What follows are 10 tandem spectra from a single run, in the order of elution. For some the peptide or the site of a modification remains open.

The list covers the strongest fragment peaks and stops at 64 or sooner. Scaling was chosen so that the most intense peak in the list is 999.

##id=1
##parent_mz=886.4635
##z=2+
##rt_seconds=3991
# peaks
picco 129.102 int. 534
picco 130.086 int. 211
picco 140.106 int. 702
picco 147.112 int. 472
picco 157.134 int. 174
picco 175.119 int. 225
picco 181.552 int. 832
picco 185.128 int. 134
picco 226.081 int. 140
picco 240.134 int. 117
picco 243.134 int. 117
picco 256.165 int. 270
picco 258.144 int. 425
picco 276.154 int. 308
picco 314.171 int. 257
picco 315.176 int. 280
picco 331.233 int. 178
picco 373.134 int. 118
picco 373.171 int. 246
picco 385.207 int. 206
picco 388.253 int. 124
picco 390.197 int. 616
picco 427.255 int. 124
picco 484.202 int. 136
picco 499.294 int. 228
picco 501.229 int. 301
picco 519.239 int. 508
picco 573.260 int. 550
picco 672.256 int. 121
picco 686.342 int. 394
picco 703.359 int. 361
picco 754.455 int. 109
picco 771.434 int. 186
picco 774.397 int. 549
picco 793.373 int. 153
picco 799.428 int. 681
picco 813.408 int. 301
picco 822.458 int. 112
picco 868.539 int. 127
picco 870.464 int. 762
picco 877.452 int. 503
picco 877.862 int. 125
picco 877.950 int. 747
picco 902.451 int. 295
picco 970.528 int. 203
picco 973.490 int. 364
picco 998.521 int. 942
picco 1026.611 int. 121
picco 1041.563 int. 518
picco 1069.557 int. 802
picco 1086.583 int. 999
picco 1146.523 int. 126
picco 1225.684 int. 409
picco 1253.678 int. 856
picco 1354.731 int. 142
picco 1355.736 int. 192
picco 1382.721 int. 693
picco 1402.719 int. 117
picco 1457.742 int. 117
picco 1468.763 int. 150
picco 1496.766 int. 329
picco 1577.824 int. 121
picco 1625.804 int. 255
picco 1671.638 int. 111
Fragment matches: 147.112: y1+ | 276.154: y2+ | 390.197: y3+ | 519.239: y4+ | 703.359: y5+ | 774.397: y6+ | 902.451: y7+ | 973.490: y8+ | 1086.583: y9+ | 1457.742: y12+ | 315.176: b3+ | 573.260: b5+ | 686.342: b6+ | 799.428: b7+ | 870.464: b8+ | 998.521: b9+ | 1069.557: b10+ | 1253.678: b11+ | 1382.721: b12+ | 1496.766: b13+ | 1625.804: b14+ | 813.408: b14++ | 129.102: y1-H2O+ | 130.086: y1-NH3+ | 258.144: y2-H2O+ | 373.171: y3-NH3+ | 501.229: y4-H2O+ | 771.434: a7+ | 970.528: a9+ | 1041.563: a10+ | 1225.684: a11+ | 1354.731: a12+ | 1468.763: a13+ | 877.452: prec-H2O++ | 877.950: prec-NH3++ | 157.134: int. LA-CO | 185.128: int. LA | 243.134: int. EI | 256.165: int. AK(+56.03) | 314.171: int. K(+56.03)E | 373.134: int. ENE | 385.207: int. AK(+56.03)E | 427.255: int. EILA | 1355.736: a12+ iso1
Proposed sequence: ASREEILAQAK(+56.03)ENEK
Probability correct: 90%
Theoretical neutral mass: 1770.9112 Da
Backbone bonds with an ion: 11 of 14
From protein: Myosin-9 (MYH9, P35579)
Neutral mass: 1770.912 Da
Stretches of unproven order: A1-R3

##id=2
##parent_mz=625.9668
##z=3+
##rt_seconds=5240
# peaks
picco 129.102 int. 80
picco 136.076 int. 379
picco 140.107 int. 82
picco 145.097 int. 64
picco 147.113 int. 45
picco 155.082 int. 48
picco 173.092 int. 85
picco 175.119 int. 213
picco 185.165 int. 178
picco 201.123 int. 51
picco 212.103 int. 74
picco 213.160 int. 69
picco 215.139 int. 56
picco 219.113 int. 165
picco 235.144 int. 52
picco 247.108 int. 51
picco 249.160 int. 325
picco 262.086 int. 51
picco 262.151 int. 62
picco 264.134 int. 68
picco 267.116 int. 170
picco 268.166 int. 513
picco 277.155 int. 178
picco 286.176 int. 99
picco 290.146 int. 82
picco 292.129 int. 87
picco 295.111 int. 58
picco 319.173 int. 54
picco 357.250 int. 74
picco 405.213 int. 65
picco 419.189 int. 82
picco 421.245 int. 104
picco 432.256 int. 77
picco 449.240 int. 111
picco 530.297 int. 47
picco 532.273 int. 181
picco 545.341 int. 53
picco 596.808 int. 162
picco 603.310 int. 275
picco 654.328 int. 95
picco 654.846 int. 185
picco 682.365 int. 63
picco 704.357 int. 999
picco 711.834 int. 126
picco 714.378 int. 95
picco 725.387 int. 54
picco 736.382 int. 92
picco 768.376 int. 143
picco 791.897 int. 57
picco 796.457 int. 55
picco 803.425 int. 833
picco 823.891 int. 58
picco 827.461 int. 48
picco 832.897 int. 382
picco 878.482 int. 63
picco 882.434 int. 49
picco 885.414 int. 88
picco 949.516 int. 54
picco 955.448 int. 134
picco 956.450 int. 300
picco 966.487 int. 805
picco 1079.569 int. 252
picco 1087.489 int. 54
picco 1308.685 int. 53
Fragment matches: -
Proposed sequence: unknown
Neutral mass: 1874.879 Da

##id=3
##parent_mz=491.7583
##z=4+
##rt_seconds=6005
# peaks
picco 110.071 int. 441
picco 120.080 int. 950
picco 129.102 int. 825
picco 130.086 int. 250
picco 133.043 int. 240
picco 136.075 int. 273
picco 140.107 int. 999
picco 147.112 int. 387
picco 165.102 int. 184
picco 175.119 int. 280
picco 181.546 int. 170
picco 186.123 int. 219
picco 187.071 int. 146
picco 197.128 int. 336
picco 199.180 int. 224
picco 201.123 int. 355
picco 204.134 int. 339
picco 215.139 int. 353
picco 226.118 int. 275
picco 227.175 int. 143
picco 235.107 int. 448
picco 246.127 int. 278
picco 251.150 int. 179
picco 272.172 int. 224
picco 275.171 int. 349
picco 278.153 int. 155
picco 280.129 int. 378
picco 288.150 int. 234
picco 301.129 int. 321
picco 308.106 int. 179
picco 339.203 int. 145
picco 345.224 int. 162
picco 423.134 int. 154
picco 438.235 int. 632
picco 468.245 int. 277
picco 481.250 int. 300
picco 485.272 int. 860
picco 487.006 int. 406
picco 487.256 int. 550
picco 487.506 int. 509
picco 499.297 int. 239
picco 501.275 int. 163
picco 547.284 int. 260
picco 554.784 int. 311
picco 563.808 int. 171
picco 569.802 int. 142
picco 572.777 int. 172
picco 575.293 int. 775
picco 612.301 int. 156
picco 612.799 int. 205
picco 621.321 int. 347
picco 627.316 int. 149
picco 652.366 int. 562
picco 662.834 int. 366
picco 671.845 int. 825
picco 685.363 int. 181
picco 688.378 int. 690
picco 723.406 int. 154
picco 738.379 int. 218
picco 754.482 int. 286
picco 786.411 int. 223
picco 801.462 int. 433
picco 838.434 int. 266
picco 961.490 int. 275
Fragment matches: 147.112: y1+ | 204.134: y2+ | 275.171: y3+ | 438.235: y4+ | 575.293: y5+ | 288.150: y5++ | 688.378: y6+ | 801.462: y7+ | 961.490: y8+ | 481.250: y8++ | 554.784: y9++ | 612.301: y10++ | 485.272: b4+ | 129.102: y1-H2O+ | 130.086: y1-NH3+ | 186.123: y2-H2O+ | 468.245: b4-NH3+ | 652.366: b5-NH3+ | 723.406: b6-NH3+ | 838.434: b7-NH3+ | 572.777: b9-H2O++ | 487.006: prec-H2O++++ | 487.256: prec-NH3++++ | 187.071: int. AD | 199.180: int. II-CO | 227.175: int. II | 235.107: int. YA | 251.150: int. IH | 301.129: int. HY | 308.106: int. FC(+57.02) | 423.134: int. DFC(+57.02) | 110.071: Imm-H | 120.080: Imm-F | 133.043: Imm-C(cam) | 136.075: Imm-Y | 487.506: prec-NH3++++ iso1 | 612.799: y10++ iso1
Proposed sequence: QLKDK(+56.03)ADFC(+57.02)IIHYAGK via the M+1 peak
Probability correct: 85%
Theoretical neutral mass: 1962.0033 Da
Backbone bonds with an ion: 11 of 15
Neutral mass: 1963.004 Da (M+1 peak)
Stretches of unproven order: Q1-D4, K5-A6

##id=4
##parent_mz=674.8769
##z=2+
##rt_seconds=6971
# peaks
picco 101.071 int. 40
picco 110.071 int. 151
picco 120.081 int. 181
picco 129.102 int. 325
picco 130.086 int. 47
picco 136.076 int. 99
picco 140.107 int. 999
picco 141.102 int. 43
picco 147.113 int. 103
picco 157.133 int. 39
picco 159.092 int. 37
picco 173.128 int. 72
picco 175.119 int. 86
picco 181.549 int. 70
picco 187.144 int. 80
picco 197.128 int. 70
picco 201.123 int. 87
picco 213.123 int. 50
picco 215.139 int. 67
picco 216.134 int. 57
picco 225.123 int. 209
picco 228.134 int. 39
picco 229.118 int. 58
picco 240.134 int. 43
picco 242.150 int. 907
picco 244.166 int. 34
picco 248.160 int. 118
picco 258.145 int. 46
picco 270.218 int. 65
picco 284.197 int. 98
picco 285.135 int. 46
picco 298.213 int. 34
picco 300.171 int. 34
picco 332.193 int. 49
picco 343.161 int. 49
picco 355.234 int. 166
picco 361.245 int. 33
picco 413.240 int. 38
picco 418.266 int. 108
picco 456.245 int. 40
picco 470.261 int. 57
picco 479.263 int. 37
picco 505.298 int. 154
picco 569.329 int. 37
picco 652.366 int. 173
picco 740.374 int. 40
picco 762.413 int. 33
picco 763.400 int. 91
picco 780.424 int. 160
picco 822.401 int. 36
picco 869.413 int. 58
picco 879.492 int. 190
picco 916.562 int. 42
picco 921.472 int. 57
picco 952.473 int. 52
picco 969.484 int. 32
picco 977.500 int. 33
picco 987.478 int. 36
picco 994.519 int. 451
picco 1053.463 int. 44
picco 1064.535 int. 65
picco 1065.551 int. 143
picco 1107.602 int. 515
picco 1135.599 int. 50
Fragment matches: 147.113: y1+ | 248.160: y2+ | 361.245: y3+ | 418.266: y4+ | 505.298: y5+ | 652.366: y6+ | 780.424: y7+ | 879.492: y8+ | 994.519: y9+ | 1107.602: y10+ | 242.150: b2+ | 355.234: b3+ | 470.261: b4+ | 569.329: b5+ | 129.102: y1-H2O+ | 130.086: y1-NH3+ | 762.413: y7-H2O+ | 763.400: y7-NH3+ | 977.500: y9-NH3+ | 225.123: b2-NH3+ | 187.144: int. LT-CO | 197.128: int. LT-H2O | 201.123: int. LD-CO | 215.139: int. LT | 228.134: int. VQ | 229.118: int. LD | 240.134: int. SGL-H2O | 258.145: int. SGL | 270.218: int. K(+56.03)L-CO | 298.213: int. K(+56.03)L | 343.161: int. DVQ | 413.240: int. K(+56.03)LD | 456.245: int. LDVQ | 101.071: Imm-Q | 120.081: Imm-F
Proposed sequence: GK(+56.03)LDVQFSGLTK
Probability correct: 90%
Theoretical neutral mass: 1347.7398 Da
Backbone bonds with an ion: 10 of 11
From protein: Filamin-A (FLNA, P21333)
Neutral mass: 1347.739 Da
Stretches of unproven order: G1-K2

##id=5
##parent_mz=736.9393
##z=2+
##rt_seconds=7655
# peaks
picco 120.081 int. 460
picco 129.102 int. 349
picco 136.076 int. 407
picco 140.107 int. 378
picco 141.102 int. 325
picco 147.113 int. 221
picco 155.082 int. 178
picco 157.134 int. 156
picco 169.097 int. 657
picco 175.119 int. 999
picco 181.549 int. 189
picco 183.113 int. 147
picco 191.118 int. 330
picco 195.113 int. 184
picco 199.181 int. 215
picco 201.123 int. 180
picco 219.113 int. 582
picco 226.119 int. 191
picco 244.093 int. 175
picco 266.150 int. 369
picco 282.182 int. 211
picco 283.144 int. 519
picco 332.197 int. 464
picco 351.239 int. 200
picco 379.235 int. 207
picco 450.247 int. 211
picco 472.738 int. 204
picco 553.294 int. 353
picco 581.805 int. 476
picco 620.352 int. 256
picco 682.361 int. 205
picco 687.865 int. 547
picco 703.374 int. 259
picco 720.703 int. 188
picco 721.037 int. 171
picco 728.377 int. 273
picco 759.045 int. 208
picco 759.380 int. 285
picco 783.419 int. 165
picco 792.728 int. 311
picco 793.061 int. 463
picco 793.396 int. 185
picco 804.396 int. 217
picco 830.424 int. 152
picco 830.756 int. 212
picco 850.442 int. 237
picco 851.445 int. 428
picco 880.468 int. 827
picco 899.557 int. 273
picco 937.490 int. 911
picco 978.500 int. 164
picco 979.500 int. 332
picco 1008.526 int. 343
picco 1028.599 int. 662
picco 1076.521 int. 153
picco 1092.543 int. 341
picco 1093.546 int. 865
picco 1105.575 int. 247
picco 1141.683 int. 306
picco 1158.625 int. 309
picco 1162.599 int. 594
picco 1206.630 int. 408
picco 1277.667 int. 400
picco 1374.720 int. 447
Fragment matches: 147.113: y1+ | 899.557: y7+ | 1028.599: y8+ | 1141.683: y9+ | 219.113: b2+ | 332.197: b3+ | 129.102: y1-H2O+ | 191.118: a2+ | 120.081: Imm-F
Proposed sequence: AFLIEEQK(+56.03)IVVK
Probability correct: 75%
Neutral mass: 1471.864 Da

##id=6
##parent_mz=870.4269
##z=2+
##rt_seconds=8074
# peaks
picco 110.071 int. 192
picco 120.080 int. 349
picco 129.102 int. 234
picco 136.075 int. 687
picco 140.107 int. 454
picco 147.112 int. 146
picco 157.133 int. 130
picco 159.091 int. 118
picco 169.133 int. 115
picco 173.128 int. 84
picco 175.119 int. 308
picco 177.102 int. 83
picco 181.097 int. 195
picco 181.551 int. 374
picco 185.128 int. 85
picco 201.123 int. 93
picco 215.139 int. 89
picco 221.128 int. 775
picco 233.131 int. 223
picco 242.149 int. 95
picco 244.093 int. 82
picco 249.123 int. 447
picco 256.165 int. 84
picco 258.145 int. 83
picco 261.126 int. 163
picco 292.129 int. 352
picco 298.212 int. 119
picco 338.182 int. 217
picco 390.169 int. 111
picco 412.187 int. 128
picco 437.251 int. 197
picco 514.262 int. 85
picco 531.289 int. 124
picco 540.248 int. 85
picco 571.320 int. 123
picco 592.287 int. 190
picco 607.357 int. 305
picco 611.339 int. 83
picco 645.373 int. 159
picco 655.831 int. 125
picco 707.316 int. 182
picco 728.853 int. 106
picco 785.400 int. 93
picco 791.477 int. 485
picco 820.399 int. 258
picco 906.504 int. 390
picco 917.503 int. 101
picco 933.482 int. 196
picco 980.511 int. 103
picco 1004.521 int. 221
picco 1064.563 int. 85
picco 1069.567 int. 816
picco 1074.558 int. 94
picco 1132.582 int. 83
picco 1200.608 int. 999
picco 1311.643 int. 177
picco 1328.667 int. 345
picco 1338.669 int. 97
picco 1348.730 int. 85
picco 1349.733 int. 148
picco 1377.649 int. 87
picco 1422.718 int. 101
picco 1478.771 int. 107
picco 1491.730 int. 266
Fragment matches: 175.119: y1+ | 338.182: y2+ | 437.251: y3+ | 607.357: y5+ | 791.477: y6+ | 906.504: y7+ | 1069.567: y8+ | 1200.608: y9+ | 1328.667: y10+ | 1491.730: y11+ | 249.123: b2+ | 412.187: b3+ | 540.248: b4+ | 1311.643: y10-NH3+ | 655.831: y10-H2O++ | 221.128: a2+ | 242.149: int. K(+56.03)G | 292.129: int. YQ | 120.080: Imm-F | 136.075: Imm-Y
Proposed sequence: TFYQMYDK(+56.03)GLVYR
Probability correct: 90%
Theoretical neutral mass: 1738.8389 Da
Backbone bonds with an ion: 10 of 12
From protein: Isoleucine--tRNA ligase, mitochondrial (IARS2, Q9NSE4)
Neutral mass: 1738.839 Da
Stretches of unproven order: T1-F2, G9-L10

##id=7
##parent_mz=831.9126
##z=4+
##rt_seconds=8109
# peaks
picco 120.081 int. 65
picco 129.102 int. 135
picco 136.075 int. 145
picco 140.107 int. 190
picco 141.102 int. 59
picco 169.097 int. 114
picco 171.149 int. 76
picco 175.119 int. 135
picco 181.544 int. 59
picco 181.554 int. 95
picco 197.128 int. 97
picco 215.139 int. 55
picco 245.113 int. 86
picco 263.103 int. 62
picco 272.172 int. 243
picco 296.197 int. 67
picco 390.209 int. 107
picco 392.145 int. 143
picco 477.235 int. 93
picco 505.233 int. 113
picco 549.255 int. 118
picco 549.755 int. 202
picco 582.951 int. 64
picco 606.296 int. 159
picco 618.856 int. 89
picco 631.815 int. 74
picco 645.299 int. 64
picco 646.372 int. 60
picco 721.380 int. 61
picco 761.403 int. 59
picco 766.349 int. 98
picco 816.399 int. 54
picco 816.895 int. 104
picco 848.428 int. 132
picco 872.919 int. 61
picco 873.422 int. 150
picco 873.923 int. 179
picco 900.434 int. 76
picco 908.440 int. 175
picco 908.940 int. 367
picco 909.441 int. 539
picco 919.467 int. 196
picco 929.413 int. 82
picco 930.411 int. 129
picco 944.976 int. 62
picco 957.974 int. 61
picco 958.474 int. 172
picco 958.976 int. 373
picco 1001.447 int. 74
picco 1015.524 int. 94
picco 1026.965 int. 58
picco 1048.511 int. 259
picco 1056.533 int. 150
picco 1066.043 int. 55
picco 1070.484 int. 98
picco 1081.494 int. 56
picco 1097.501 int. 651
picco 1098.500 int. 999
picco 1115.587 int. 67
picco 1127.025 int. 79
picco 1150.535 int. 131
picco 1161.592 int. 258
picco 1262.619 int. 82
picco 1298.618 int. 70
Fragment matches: 175.119: y1+ | 390.209: y3+ | 505.233: y4+ | 766.349: y6+ | 929.413: y7+ | 1097.501: y9+ | 549.255: y9++ | 872.919: b15++ | 908.440: b16++ | 957.974: b17++ | 1056.533: b19-NH3++ | 120.081: Imm-F | 136.075: Imm-Y | 908.940: b16++ iso1 | 909.441: b16++ iso2
Proposed sequence: MK(+56.03)ETAENYLGHTAKNAVITVPAYFNDSQR
Probability correct: 30%
Neutral mass: 3323.621 Da

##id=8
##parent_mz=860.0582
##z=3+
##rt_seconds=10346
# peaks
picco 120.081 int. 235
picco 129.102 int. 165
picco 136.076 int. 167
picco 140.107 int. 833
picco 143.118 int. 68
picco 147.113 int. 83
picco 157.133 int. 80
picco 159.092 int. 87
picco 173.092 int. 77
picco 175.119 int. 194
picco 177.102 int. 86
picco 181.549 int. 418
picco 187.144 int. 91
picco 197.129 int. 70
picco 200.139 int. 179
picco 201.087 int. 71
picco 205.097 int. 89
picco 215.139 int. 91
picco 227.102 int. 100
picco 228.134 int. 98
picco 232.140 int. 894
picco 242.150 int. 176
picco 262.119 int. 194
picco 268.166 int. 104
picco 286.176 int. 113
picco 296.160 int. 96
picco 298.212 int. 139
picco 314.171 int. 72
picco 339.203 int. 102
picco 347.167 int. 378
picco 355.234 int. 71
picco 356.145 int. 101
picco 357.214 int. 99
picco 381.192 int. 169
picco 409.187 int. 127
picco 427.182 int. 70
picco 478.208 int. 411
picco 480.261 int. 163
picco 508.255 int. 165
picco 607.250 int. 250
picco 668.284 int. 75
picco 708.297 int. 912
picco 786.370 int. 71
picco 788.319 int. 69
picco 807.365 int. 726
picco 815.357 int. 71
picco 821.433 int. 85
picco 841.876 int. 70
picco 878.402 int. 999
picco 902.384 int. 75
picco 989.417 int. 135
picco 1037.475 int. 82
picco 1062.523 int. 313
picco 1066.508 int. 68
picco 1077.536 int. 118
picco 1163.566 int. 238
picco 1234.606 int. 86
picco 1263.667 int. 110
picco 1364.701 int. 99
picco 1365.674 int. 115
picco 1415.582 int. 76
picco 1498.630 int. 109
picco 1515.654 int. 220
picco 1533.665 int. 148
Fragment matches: 175.119: y1+ | 232.140: y2+ | 205.097: b2+ | 262.119: b3+ | 409.187: b4+ | 508.255: b5+ | 668.284: b6+ | 815.357: b7+ | 902.384: b8+ | 989.417: b9+ | 1415.582: b13+ | 786.370: y14-H2O++ | 1498.630: b14-H2O+ | 177.102: a2+ | 381.192: a4+ | 480.261: a5+ | 356.145: int. PEE | 427.182: int. PEEA | 120.081: Imm-F
Proposed sequence: GFGFVC(+57.02)FSSPEEATK(+57.02)AVTEMNGR
Probability correct: 60%
Competing matches: GFGFVC(+57.02)FSSPEEATKAVTEM(+57.02)NGR (prob. 10%); GFGFVC(+57.02)FSSPEEATKAVTE(+57.02)MNGR (prob. 5%)
The doubt is over which residue is modified.
Neutral mass: 2577.153 Da

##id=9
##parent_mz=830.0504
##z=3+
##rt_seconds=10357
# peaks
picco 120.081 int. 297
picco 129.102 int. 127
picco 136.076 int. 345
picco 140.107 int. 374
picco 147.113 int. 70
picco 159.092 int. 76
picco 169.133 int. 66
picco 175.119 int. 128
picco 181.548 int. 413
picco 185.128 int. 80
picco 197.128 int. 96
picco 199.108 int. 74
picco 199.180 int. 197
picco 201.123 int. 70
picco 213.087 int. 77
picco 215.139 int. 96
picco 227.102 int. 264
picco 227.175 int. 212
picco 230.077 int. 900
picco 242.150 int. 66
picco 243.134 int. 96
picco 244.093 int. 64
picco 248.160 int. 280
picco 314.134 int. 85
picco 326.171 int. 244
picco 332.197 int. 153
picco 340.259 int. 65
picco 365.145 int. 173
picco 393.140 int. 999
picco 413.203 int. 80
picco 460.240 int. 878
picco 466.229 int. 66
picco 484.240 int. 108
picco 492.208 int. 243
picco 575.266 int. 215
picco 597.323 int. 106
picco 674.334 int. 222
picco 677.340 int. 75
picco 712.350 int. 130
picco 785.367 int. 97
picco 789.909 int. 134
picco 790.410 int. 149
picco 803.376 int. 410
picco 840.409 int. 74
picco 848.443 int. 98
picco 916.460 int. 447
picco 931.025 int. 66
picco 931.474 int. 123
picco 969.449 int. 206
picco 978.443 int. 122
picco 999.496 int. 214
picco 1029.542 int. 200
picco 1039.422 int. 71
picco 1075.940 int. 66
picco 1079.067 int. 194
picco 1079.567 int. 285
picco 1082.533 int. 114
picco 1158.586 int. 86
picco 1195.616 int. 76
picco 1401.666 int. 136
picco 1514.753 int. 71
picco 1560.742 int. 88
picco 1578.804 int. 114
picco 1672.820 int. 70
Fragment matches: 175.119: y1+ | 677.340: y6+ | 978.443: y8+ | 1039.422: y17++ | 227.175: b2+ | 340.259: b3+ | 199.180: a2+ | 120.081: Imm-F | 136.076: Imm-Y | 159.092: Imm-W
Proposed sequence: LLLAGYDDFN(+0.98)C(+57.02)NIWDAMKGDR
Probability correct: 25%
Competing matches: LLLAGYDDFNC(+57.02)N(+0.98)IWDAMKGDR (prob. 25%); LLLAGYDDFNC(+57.02)NIWDAMKGDR via the M+1 peak (prob. 5%)
Neutral mass: 2487.129 Da

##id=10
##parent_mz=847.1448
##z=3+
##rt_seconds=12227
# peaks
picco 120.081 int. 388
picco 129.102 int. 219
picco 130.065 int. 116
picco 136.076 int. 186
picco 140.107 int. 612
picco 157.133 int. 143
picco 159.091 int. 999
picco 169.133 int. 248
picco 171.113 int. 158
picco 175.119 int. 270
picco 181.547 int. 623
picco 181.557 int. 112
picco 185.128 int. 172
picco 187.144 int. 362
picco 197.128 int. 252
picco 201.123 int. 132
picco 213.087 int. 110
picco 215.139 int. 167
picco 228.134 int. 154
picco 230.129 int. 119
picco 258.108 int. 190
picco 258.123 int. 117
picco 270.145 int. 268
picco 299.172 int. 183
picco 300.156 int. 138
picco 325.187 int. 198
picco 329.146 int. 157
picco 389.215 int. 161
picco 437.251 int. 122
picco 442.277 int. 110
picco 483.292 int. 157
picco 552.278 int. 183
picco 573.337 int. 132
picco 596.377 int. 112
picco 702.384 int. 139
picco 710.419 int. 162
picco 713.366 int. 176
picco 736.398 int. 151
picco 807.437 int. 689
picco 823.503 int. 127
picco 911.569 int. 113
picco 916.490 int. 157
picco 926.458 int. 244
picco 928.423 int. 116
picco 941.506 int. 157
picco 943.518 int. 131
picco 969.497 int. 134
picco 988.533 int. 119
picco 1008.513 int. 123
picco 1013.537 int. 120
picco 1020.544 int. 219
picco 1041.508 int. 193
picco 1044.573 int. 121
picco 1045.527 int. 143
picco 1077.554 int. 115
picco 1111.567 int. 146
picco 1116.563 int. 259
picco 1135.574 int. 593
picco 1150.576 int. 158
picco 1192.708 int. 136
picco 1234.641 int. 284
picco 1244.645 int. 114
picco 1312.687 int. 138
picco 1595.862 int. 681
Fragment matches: 175.119: y1+ | 437.251: y3+ | 552.278: y4+ | 736.398: y5+ | 807.437: y6+ | 1020.544: y8+ | 1135.574: y9+ | 1234.641: y10+ | 185.128: b2+ | 483.292: b5+ | 596.377: b6+ | 710.419: b7+ | 823.503: b8+ | 1192.708: b11+ | 157.133: a2+ | 299.172: int. LGQ | 329.146: int. VDN | 136.076: Imm-Y
Proposed sequence: LALGQINIAK(+56.03)NLVDNVAK(+56.03)DYVR
Probability correct: 90%
Theoretical neutral mass: 2538.4170 Da
Backbone bonds with an ion: 14 of 21
From protein: GTP-binding protein 4 (GTPBP4, Q9BZE4)
Neutral mass: 2538.413 Da
Stretches of unproven order: L1-A2, L3-Q5, A9-N11, N15-V16, Y20-V21

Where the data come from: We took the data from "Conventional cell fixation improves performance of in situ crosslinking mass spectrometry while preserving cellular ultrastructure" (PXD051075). Species in the dataset: Escherichia coli and Homo sapiens. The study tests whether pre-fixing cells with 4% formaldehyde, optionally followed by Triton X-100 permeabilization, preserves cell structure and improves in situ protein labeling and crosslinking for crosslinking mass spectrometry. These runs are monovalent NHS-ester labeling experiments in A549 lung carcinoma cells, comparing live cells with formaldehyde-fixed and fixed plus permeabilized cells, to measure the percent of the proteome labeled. Sample conditions: strain: A549; material: cells; treatment: 4% formaldehyde fixation; dose: 1 mM labeling reagent; time: 30 min labeling; medium: Ham's F-12K with 10% FBS. Digest: trypsin. Precursors were fragmented using HCD; instrument: Orbitrap Eclipse.